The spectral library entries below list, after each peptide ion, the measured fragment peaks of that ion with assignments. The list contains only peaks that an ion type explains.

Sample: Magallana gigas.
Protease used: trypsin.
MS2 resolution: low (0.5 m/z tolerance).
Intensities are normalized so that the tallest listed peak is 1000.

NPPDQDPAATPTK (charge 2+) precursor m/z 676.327
619.5 1000 (y12++)
667.5 717 (prec-H2O++)
570.9 522 (y11++)
1140.6 189 (y11)
685.4 188 (y7)
1141.6 131 (y11 13C)
650.2 120 (b6-NH3)
446.3 93 (y4)
345.3 91 (y3)
686.5 72 (y7 13C)
800.5 58 (y8)
1007.4 54 (b10)
928.6 44 (y9)
651.1 33 (b6-NH3 13C)
906.5 33 (b9)
1008.4 31 (b10 13C)
818.3 26 (b8-NH3)
889.4 26 (b9-NH3)
517.4 23 (y5)
1043.5 23 (y10)
989.5 20 (b10-H2O)
499.3 20 (y5-H2O)
801.4 20 (y8 13C)
929.5 20 (y9 13C)
Estimated probability: 0.99

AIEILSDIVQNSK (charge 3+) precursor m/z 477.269
575.3 1000 (y5)
428.4 671 (b8++)
623.5 619 (y11++)
459.3 588 (y4-NH3)
742.4 550 (b7)
331.3 462 (y3-NH3)
855.3 400 (b8)
458.2 352 (y4-H2O)
288.3 302 (y5++)
576.3 289 (y5 13C)
743.4 264 (b7 13C)
344.8 253 (y6++)
540.3 210 (b5)
445.9 159 (y8++)
856.4 144 (b8 13C)
348.3 117 (y3)
502.5 109 (y9++)
185.1 107 (b2)
402.2 92 (y7++)
688.4 77 (y6)
Estimated probability: 0.99

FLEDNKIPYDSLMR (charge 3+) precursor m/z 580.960
741.0 1000 (y12++)
441.4 487 (y7++)
860.4 202 (b7)
676.6 184 (y11++)
881.4 177 (y7)
233.1 134 (a2)
861.4 130 (b7 13C)
732.0 129 (y12-H2O++)
261.1 109 (b2)
430.9 94 (b7++)
618.6 93 (b10++ or y10++)
747.4 91 (b6)
882.4 71 (y7 13C)
621.3 64 (y5)
506.2 55 (y4)
784.3 49 (y6)
748.4 40 (b6 13C)
505.2 37 (b4)
785.4 24 (y6 13C)
Estimated probability: 0.99

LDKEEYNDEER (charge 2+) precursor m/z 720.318
606.5 1000 (y9++)
711.2 531 (prec-H2O++)
954.4 451 (y7)
1083.4 400 (y8)
825.4 380 (y6)
663.9 340 (y10++)
486.3 191 (b4)
1084.4 172 (y8 13C)
955.4 167 (y7 13C)
662.3 165 (y5)
433.3 159 (y3)
1007.4 150 (b8)
597.5 119 (y9-H2O++)
304.2 115 (y2)
615.3 115 (b5)
826.4 87 (y6 13C)
468.3 77 (b4-H2O)
548.3 76 (y4)
778.5 72 (b6)
1136.4 72 (b9)
1065.5 55 (y8-H2O)
598.2 53 (b5-NH3)
779.5 41 (b6 13C)
1008.4 39 (b8 13C)
339.2 39 (b3-H2O)
487.3 35 (b4 13C)
616.3 33 (b5 13C)
357.3 32 (b3)
936.4 31 (y7-H2O)
892.4 29 (b7)
1211.6 28 (y9)
1137.4 27 (b9 13C)
1265.6 27 (b10)
989.4 24 (b8-H2O)
645.3 22 (y5-NH3)
434.2 17 (y3 13C)
1266.6 17 (b10 13C)
1118.5 15 (b9-H2O)
549.2 15 (y4 13C)
Estimated probability: 0.99

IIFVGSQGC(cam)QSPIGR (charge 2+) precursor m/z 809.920
697.1 1000 (y13++)
1146.5 561 (y11)
874.5 485 (y8)
801.1 450 (prec-H2O++)
623.6 364 (y12++)
442.3 351 (y4)
529.3 337 (y5)
1147.5 319 (y11 13C)
1090.5 261 (b10)
1177.5 227 (b11)
745.5 191 (b7)
1089.5 172 (y10)
1387.7 164 (b13)
1002.6 158 (y9)
875.5 153 (y8 13C)
1388.7 145 (b13 13C)
374.3 141 (b3)
530.3 134 (b5)
1178.5 127 (b11 13C)
1245.6 105 (y12)
473.3 102 (b4)
744.6 101 (y14-H2O++)
1091.6 100 (b10 13C)
443.3 91 (y4 13C)
746.5 90 (b7 13C)
817.4 89 (y7)
657.5 84 (y6)
445.4 83 (a4)
785.5 80 (b8-NH3)
784.4 73 (b8-H2O)
727.4 69 (b7-H2O)
1003.6 69 (y9 13C)
1159.5 67 (b11-H2O)
1444.9 54 (b14)
962.4 49 (b9)
617.5 48 (b6)
1129.5 48 (y11-NH3)
1392.8 47 (y13)
1445.8 45 (b14 13C)
375.4 39 (b3 13C)
1393.7 37 (y13 13C)
599.4 37 (b6-H2O)
531.4 35 (b5 13C)
Estimated probability: 0.99